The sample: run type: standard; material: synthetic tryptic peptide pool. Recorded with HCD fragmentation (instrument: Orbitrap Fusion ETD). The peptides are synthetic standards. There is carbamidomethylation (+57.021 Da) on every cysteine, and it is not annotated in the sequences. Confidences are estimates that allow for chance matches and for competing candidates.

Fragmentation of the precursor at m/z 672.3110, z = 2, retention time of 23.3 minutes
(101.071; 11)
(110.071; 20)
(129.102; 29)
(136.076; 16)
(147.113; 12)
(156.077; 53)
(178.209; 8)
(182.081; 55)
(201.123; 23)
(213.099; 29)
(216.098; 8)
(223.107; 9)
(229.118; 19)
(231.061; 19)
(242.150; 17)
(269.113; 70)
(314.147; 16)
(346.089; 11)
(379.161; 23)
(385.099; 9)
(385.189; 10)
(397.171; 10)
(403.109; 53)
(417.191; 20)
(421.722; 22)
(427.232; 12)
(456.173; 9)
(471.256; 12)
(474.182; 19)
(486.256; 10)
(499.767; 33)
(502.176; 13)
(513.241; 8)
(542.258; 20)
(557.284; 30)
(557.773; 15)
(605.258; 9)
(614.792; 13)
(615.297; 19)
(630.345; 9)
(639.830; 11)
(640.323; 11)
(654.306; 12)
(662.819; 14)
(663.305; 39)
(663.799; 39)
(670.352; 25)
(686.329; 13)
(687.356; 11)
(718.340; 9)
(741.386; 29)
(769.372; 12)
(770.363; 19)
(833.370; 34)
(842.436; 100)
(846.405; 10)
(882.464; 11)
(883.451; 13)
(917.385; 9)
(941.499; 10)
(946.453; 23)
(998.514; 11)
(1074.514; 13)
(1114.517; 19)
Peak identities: 110.071 imm H, 156.077 y1, 201.123 internal VT, 213.099 y2, 229.118 internal DL, 231.061 b2, 314.147 y3, 346.089 b3, 385.099 b4-H2O, 403.109 b4, 421.722 y8^2, 427.232 y4, 471.256 y9^2, 474.182 a5, 499.767 y10^2, 502.176 b5, 542.258 y5, 557.284 y11^2, 614.792 y12^2, 615.297 y12^2+i, 663.305 precursor-H2O^2, 663.799 precursor-NH3^2, 670.352 y6, 741.386 y7, 842.436 y8, 917.385 b9, 941.499 y9
Putative peptide: DDDGVTAKDLTGH [secure]
Modified residues: none
Chemical formula: C54H86N16O24
Theoretical neutral mass: 1342.6001 Da
Precursor error: +5.5 ppm
Intensity explained: 54%
Cleavages seen: 12 of 12
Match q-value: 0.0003